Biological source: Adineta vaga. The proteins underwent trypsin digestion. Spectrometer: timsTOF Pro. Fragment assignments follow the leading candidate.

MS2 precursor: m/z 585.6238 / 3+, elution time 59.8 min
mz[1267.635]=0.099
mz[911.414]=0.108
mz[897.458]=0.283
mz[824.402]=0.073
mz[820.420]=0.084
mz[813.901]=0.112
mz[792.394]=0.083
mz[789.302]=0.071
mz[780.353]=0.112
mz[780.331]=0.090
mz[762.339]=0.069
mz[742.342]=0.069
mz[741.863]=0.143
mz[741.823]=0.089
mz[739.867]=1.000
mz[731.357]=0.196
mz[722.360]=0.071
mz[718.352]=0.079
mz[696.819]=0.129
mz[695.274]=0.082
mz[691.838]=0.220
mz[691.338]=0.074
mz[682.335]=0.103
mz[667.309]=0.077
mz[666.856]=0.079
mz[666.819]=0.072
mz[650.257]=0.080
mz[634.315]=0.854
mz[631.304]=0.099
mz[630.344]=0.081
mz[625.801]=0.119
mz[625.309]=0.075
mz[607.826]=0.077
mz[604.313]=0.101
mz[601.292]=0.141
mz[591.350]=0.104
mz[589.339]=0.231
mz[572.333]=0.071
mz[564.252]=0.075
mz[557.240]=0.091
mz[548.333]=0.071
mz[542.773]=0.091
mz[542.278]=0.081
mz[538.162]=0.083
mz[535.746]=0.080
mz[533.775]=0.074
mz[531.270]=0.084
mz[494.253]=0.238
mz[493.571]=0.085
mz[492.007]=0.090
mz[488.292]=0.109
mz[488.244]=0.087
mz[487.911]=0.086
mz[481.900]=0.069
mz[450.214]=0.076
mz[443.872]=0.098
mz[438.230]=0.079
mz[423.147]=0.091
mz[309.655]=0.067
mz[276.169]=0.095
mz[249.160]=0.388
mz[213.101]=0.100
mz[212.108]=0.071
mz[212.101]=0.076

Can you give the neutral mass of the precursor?
1753.850 Da, i.e. (m/z − 1.00728) × 3.

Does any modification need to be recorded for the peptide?
None.

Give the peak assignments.
488.292 y4, 589.339 y5 +T, 897.458 y8 +GNH, 542.278 y9++ +W, 1267.635 y11 +PS, 634.315 y11++, 691.338 y12++ +N, 739.867 y13++ +P, 531.270 y14+++ +L, 488.244 b4, 625.309 y11-H2O++, 625.801 y11-NH3++, 682.335 y12-H2O++, 731.357 y13-NH3++, 249.160 a2

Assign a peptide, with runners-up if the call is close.
YLPNPSWGNHTPIMK
Chance of being right: 0.99
Other contenders: -